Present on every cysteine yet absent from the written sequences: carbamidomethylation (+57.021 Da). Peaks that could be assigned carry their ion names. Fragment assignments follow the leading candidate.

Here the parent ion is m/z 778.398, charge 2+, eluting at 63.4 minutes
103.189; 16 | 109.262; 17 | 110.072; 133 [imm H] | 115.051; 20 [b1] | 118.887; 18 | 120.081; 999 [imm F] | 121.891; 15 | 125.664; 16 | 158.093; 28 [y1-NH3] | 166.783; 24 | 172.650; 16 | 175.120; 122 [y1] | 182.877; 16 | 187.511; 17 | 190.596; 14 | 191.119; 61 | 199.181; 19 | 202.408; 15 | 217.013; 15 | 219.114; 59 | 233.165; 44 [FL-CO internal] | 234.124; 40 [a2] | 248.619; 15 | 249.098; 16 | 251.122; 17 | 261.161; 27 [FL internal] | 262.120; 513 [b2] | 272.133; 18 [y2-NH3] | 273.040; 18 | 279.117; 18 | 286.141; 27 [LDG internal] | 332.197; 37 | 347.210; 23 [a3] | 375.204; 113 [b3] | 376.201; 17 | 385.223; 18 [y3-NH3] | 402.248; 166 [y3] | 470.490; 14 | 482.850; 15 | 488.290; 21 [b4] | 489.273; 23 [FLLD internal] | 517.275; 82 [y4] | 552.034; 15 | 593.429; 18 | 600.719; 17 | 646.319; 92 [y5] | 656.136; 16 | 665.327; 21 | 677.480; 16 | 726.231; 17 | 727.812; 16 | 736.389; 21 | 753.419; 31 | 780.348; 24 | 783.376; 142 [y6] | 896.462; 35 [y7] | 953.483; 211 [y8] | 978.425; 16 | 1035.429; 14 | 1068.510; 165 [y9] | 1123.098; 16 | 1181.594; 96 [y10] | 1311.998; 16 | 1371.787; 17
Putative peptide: (carb)-AFLLDGLHEDLNR
P(correct): 0.99
Calculated monoisotopic mass: 1554.7791 Da; Intensity explained: 80%; Measured neutral mass: 1554.781 Da

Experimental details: The biological material was derived from Homo sapiens. Sample details: clinical group: histologically normal; time: adult; material: monocytes; extract: basic reversed-phase peptide fractionation; method: basic reversed-phase fractionation, LTQ Orbitrap Velos; fraction: 23. Fragmentation: HCD.